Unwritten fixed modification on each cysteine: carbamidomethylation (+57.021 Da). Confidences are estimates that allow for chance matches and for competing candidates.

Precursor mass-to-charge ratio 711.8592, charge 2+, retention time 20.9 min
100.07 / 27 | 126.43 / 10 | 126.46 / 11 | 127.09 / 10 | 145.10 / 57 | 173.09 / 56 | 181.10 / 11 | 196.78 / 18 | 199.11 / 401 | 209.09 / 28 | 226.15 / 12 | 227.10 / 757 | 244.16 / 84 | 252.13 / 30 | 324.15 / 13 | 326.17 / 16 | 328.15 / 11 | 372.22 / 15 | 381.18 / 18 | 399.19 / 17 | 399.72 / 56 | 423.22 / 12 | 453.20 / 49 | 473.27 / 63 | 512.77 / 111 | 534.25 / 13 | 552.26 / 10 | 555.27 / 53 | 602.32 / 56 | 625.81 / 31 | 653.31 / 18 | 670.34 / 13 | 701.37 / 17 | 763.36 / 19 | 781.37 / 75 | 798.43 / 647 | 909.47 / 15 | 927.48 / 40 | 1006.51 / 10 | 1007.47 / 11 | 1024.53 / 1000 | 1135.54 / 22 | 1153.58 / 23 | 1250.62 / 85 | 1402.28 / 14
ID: ATPEPEPVETQPK
Chance of being right: 0.99
Next best: nothing close
PTMs: none; Formula: C62H99N15O23; Calculated mass: 1421.7038 Da; Mass error: +0.0 ppm; Share of listed intensity explained: 94%; Cleavages seen: 9 of 12; Protein: General negative regulator of transcription subunit (SMACR_06280, A0A8S9A038); Neutral mass: 1421.704 Da; Residues the ladder does not order: A1-T2, P7-V8, P12-K13
What each peak is:
a2 145.10
b2 173.09
internal TP-H2O 181.10
internal TP 199.11
internal PE-H2O 209.09
y2-H2O 226.15
internal PE 227.10
y2 244.16
b3-H2O 252.13
internal PEP 324.15
internal EPV 326.17
internal TPE 328.15
y3 372.22
b4-H2O 381.18
b4 399.19
y7(2+) 399.72
internal PEPV 423.22
internal PEPE 453.20
y4 473.27
y9(2+) 512.77
internal PEPVE 552.26
internal PVETQ 555.27
y5 602.32
y11(2+) 625.81
internal PEPVET 653.31
y7 798.43
y8-H2O 909.47
y8 927.48
y9-H2O 1006.51
y9 1024.53
y10 1153.58
y11 1250.62

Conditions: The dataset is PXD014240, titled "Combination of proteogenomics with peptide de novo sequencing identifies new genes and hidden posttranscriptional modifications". Sampled organism(s): Sordaria macrospora. The sample was digested using trypsin.